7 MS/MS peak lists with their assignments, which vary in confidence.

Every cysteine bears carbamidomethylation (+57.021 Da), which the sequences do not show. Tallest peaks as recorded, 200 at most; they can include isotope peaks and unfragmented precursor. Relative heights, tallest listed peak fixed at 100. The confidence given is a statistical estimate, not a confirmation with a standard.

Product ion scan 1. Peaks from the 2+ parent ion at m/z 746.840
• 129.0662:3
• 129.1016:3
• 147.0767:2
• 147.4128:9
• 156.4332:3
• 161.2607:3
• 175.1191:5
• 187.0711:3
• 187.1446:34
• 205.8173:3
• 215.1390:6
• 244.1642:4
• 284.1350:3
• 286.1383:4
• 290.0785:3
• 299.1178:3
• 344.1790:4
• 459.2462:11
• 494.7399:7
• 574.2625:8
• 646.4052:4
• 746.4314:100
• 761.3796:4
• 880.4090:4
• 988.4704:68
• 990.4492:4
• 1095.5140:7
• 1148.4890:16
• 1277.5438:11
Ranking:
1) TIECPMSVDFHR picked at isotope +1: 99%
Mods: only the fixed ones | Calculated monoisotopic mass: 1490.6646 Da
Identified fragments:
- y8, 988.4704
- a2, 187.1446
- y9, 1148.4890
- y10, 1277.5438
- y3, 459.2462
- y4, 574.2625
- y8²⁺, 494.7399
- b2, 215.1390
- y1, 175.1191
- b3, 344.1790
- int EC, 290.0785

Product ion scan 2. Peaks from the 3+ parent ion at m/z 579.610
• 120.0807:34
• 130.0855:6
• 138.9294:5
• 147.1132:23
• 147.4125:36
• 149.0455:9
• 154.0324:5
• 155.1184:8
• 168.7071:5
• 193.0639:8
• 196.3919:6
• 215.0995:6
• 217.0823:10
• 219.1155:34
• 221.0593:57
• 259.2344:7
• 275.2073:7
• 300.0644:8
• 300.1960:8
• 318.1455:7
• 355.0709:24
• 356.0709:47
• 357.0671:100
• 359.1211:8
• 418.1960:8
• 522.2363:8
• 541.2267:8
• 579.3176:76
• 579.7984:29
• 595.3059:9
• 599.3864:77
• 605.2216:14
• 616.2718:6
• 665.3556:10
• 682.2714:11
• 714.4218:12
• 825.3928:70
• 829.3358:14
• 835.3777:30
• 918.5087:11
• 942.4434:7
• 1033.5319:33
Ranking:
1) M(ox)VDENVN(deam)GFDPNIKK: 60%
Identified fragments:
- y5, 599.3864
- a2, 219.1155
- imm. F, 120.0807
- y9, 1033.5319
- y1, 147.1132
- b5, 605.2216
- y6, 714.4218
- y8, 918.5087
- int DEN, 359.1211
- b5-CH4SO, 541.2267
- y5²⁺, 300.1960
- y2, 275.2073
- y1-NH3, 130.0855

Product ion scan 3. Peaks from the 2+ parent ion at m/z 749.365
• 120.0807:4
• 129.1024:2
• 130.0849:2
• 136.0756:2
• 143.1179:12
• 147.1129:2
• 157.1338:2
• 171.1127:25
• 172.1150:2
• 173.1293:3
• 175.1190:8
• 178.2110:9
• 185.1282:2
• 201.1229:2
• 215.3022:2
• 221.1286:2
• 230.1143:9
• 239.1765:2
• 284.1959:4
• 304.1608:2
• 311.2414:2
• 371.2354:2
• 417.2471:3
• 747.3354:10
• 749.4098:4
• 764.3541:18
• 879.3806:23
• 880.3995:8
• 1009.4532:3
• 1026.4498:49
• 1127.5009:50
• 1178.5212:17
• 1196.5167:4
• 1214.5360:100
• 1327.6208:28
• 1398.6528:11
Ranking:
1) VALSTFDW(diox)ELER: 90%
Mods: dioxidation on W8 | Calculated monoisotopic mass: 1496.7147 Da
Identified fragments:
- y9, 1214.5360
- y8, 1127.5009
- y7, 1026.4498
- y10, 1327.6208
- b2, 171.1127
- y6, 879.3806
- y5, 764.3541
- a2, 143.1179
- y11, 1398.6528
- y5-NH3, 747.3354
- y1, 175.1190
- y9-H2O, 1196.5167
- imm. F, 120.0807
- b3, 284.1959
- y3, 417.2471
- int LS-CO, 173.1293
- int LS, 201.1229
- int AL-CO, 157.1338
- y2, 304.1608
- int AL, 185.1282
- b4, 371.2354
- b2 13C, 172.1150

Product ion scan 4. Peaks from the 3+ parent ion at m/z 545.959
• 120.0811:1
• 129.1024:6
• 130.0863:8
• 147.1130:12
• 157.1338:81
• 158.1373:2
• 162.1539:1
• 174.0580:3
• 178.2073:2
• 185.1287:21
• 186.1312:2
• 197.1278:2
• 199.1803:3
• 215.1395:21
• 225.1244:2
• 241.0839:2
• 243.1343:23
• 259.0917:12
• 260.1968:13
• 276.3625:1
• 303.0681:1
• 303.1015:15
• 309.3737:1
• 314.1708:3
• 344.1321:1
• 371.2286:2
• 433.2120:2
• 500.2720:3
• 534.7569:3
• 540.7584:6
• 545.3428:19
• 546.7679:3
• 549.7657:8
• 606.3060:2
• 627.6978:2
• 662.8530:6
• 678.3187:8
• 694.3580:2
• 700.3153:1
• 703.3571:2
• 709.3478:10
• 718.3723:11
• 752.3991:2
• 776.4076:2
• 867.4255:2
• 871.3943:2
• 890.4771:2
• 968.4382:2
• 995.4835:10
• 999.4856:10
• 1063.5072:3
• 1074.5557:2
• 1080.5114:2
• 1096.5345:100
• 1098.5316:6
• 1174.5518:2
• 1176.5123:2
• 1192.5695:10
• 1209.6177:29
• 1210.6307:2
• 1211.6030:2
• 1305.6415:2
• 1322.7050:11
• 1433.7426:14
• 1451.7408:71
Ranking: unidentified

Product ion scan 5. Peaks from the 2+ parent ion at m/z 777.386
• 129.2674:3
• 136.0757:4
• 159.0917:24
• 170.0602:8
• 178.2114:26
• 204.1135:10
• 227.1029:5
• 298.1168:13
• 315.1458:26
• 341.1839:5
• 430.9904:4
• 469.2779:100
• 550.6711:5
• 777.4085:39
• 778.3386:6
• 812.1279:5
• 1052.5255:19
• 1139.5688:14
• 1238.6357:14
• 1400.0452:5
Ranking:
1) WQVSPEDLEPPQK picked at isotope +1: 90%
Mods: none | Calculated monoisotopic mass: 1551.7569 Da
Identified fragments:
- y4, 469.2779
- b2, 315.1458
- imm. W, 159.0917
- y9, 1052.5255
- y10, 1139.5688
- y11, 1238.6357
- b2-NH3, 298.1168
- int PE, 227.1029

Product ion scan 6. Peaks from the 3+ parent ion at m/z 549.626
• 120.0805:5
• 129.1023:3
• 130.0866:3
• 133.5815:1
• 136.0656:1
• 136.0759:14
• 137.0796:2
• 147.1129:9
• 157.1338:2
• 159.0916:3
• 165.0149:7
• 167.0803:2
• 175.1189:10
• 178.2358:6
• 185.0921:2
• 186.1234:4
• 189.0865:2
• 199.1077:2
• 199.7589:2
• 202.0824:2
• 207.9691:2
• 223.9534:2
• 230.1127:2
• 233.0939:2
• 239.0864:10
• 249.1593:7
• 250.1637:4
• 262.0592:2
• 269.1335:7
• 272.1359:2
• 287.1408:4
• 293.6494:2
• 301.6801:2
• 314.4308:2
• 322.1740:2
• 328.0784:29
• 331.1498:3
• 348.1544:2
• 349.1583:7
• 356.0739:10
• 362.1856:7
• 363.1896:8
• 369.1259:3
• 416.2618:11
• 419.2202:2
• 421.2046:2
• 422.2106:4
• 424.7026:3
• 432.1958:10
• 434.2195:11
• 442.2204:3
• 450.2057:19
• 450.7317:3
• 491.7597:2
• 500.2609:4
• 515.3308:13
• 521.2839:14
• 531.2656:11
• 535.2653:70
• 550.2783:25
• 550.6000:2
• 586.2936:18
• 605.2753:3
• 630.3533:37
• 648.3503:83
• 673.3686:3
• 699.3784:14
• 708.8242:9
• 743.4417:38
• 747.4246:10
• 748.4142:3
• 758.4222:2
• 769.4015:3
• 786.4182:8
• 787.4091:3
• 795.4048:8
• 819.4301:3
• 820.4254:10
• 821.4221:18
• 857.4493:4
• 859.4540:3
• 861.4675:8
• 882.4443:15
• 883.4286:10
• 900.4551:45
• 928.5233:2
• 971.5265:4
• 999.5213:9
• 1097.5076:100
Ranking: unassigned

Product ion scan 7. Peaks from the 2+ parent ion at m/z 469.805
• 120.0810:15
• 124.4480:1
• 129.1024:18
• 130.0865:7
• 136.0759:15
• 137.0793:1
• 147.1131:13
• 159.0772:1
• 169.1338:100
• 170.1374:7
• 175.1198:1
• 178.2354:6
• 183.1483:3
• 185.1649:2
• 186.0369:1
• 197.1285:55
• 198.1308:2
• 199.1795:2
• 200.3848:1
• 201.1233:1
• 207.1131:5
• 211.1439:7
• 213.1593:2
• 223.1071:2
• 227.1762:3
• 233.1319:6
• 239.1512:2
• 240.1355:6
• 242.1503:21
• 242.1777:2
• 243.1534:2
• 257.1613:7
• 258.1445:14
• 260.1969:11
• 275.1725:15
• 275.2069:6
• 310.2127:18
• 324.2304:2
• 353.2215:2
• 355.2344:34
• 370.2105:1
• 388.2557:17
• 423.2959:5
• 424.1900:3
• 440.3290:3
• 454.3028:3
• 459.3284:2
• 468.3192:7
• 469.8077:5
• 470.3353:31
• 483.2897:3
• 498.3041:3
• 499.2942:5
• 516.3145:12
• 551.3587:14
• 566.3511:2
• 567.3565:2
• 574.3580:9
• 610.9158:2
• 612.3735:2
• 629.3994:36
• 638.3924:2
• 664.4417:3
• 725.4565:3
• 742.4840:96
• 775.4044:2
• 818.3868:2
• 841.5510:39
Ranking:
1) PVILQIQK: 99%
Mods: none | Calculated monoisotopic mass: 937.5961 Da
Identified fragments:
- a2, 169.1338
- y6, 742.4840
- b2, 197.1285
- y7, 841.5510
- y5, 629.3994
- int ILQ, 355.2344
- int LQ, 242.1503
- y1-H2O, 129.1024
- b3, 310.2127
- y3, 388.2557
- y2, 275.1725
- b5, 551.3587
- y2-NH3, 258.1445
- y1, 147.1131
- y4, 516.3145
- a2 13C, 170.1374
- y2-H2O, 257.1613
- int ILQI, 468.3192
- y1-NH3, 130.0865
- b4, 423.2959
- p²⁺, 469.8077
- int LQIQ, 483.2897
- y6-NH3, 725.4565
- y4-H2O, 498.3041
- int VILQ, 454.3028
- b6, 664.4417
- int IL, 227.1762
- b2 13C, 198.1308
- int IL-CO, 199.1795
- int LQ 13C, 243.1534
- int VI, 213.1593
- y5-NH3, 612.3735
- int VI-CO, 185.1649
- int QIQ, 370.2105

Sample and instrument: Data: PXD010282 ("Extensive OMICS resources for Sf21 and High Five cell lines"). The study's record names Spodoptera frugiperda and Trichoplusia ni. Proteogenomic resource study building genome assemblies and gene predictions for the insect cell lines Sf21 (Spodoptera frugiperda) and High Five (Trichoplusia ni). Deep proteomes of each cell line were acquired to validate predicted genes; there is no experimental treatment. Proteolysis was carried out with trypsin. Charge deconvolution was applied to those fragments whose charge was readable.